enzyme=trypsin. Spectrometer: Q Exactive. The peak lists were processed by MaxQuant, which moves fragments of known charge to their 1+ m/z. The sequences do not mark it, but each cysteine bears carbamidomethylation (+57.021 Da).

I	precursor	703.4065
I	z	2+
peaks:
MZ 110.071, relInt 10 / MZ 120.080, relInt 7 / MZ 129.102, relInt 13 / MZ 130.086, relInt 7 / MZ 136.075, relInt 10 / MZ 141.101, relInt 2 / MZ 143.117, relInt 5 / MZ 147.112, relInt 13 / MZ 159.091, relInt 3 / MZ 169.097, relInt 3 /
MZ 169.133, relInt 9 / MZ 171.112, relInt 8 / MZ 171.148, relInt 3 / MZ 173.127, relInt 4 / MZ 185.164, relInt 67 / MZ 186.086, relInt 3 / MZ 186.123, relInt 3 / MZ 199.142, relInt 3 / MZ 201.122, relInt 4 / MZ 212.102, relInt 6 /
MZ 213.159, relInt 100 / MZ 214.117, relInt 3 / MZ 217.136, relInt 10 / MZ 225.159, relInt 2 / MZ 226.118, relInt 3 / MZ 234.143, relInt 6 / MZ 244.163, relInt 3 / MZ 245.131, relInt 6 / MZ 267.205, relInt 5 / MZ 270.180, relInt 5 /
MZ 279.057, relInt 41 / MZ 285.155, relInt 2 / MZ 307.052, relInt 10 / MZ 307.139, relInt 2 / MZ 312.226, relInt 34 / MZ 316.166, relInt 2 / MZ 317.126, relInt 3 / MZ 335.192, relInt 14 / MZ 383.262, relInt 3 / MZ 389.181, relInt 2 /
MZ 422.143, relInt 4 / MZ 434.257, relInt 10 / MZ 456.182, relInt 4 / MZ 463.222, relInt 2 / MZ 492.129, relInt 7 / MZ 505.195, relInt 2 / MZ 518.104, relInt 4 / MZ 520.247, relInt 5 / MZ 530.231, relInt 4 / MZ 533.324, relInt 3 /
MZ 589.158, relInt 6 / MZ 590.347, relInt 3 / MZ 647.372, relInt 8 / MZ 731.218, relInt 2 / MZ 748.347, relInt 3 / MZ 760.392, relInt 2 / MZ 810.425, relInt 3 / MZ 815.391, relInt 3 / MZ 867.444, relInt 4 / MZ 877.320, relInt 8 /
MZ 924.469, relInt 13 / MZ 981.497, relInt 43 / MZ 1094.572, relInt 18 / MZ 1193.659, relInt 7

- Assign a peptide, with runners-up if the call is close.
  IVVLGGGYGGVVTSK
Conf.: very strong, 99%

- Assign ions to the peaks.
  - 129.10: y1-H2O
- 130.09: y1-NH3
- 136.08: immonium Y
- 143.12: internal LG-CO
- 147.11: y1
- 171.11: internal LG
- 171.15: internal VV-CO
- 173.13: internal VT-CO
- 185.16: a2
- 199.14: internal VV
- 201.12: internal VT
- 213.16: b2
- 214.12: internal GGV
- 234.14: y2
- 270.18: internal VLG
- 285.16: internal LGGG
- 312.23: b3
- 335.19: y3
- 434.26: y4
- 533.32: y5
- 590.35: y6
- 647.37: y7
- 810.43: y8
- 867.44: y9
- 924.47: y10
- 981.50: y11
- 1094.57: y12
- 1193.66: y13

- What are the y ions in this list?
  y1, y2, y3, y4, y5, y6, y7, y8, y9, y10, y11, y12 and y13.

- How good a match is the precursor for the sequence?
  theoretical_mz=703.4061; error=+0.6 ppm.

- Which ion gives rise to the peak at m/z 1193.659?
  At m/z 1193.659: y13, corresponding to the last 13 residues (VLGGGYGGVVTSK), charge 1+.

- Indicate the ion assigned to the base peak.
  The peak at m/z 213.159 is the ion b2, which here means the first 2 residues (IV), charge 1+.